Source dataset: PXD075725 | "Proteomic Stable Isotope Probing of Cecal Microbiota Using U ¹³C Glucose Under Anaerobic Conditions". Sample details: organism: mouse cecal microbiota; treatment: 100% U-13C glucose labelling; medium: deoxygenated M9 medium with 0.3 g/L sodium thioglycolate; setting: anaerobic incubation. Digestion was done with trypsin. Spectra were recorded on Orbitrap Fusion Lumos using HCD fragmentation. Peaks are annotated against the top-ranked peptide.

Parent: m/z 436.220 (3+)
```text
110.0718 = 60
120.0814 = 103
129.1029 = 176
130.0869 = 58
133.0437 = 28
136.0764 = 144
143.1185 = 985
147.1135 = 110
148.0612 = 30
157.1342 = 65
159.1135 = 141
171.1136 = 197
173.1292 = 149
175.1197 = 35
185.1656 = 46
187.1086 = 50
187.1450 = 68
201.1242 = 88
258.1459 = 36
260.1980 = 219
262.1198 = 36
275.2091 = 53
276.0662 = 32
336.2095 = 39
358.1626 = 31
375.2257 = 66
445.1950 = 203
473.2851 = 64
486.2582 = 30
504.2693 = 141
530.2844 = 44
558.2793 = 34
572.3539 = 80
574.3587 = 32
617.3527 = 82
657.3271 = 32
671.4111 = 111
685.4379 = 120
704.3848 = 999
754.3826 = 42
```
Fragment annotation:
  147.11 y(1) +K
  574.36 y(5)
  671.41 y(6) +P
  336.21 y(6)++
  276.07 b(2) +C[Carbamidomethyl]D
  129.10 y(1)-H2O
  130.09 y(1)-NH3
  187.11 y(2)-NH3
  133.04 a(1)
  120.08 imm. F
What it could be:
1. C[Carbamidomethyl]DFNVPLKEGK (90%)
Calculated mass: 1305.6387 Da
Intensity explained: 15%
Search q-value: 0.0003
Precursor neutral mass: 1305.638 Da